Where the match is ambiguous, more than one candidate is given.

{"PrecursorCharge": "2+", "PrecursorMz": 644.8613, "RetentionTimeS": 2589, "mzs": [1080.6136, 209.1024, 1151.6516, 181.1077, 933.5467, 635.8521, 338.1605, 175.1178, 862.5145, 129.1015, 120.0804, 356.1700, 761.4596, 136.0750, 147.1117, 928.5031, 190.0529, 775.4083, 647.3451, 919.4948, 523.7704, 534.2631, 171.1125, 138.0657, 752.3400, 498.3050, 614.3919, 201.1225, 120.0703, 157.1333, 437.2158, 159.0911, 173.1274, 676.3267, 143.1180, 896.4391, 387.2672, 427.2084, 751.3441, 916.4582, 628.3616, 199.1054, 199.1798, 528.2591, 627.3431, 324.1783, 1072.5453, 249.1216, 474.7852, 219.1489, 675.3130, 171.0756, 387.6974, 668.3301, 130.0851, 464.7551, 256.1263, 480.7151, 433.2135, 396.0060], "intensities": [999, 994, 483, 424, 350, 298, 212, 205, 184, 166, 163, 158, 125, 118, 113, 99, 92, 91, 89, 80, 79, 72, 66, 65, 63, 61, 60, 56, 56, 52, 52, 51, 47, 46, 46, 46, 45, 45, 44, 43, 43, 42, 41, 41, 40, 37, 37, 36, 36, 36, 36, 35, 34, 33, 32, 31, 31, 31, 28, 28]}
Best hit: HAFATFVQIVR (very high)
Mods: none
Calculated monoisotopic mass: 1287.7088 Da
Precursor mass error: -0.6 ppm
Share of listed intensity explained: 68%
Cleavages seen: 9 of 10
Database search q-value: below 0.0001
Protein: EIF3k (CELE_T16G1.9, Q9U367)
Protein positions: 386-396
Protein's organism: Caenorhabditis elegans
Fragment matches:
175.12  y1
387.27  y3
614.39  y5
761.46  y6
862.51  y7
933.55  y8
1080.61  y9
1151.65  y10
209.10  b2
356.17  b3
427.21  b4
528.26  b5
675.31  b6
338.16  b6^2
387.70  b7^2
498.31  y4-NH3
181.11  a2
635.85  parent-H2O^2
249.12  int. TF
120.08  imm(F)

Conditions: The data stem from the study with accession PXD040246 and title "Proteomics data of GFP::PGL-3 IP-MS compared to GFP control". The material is from Caenorhabditis elegans. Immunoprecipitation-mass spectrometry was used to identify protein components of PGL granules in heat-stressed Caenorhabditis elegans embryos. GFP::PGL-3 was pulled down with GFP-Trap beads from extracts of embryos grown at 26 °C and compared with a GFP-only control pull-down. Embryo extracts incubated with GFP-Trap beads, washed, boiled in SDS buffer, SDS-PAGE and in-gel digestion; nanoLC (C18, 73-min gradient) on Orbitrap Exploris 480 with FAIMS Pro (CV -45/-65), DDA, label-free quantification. Recorded for this sample: material: embryos; treatment: heat stress (26 °C); extract: GFP-Trap immunoprecipitation. Digestion: trypsin. Instrument: Orbitrap Exploris 480; fragmentation: HCD.